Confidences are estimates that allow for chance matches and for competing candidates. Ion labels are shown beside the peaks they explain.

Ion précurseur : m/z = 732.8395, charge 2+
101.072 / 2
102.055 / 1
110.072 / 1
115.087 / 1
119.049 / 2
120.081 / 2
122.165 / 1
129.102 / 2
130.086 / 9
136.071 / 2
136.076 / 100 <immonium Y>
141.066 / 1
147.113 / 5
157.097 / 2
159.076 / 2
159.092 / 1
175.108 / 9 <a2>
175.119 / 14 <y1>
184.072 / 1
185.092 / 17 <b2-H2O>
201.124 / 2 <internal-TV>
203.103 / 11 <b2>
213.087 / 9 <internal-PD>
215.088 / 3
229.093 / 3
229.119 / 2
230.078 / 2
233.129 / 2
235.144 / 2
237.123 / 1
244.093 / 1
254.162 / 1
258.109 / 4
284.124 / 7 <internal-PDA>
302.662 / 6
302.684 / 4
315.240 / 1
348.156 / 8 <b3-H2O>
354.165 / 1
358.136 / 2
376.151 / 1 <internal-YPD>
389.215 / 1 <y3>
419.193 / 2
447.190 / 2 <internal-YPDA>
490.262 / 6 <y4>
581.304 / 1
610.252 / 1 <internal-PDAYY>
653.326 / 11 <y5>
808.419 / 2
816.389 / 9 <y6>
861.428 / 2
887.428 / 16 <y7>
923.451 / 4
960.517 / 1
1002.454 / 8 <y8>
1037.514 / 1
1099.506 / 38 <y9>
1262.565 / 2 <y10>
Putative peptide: TTYPDAYYTVDR
Reliability: 0.99
Modifications: none
Chemical formula: C66H93N15O23
Theoretical neutral mass: 1463.6569 Da
Precursor error: +5.2 ppm
Matched intensity: 77%
Neutral mass: 1463.664 Da
Residues the ladder does not order: V10-D11

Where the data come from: Conditions of this sample: organism: mouse gut metagenome; material: faeces. Digestion enzyme: trypsin. Tandem mass spectra were obtained on Q Exactive HF by means of HCD fragmentation.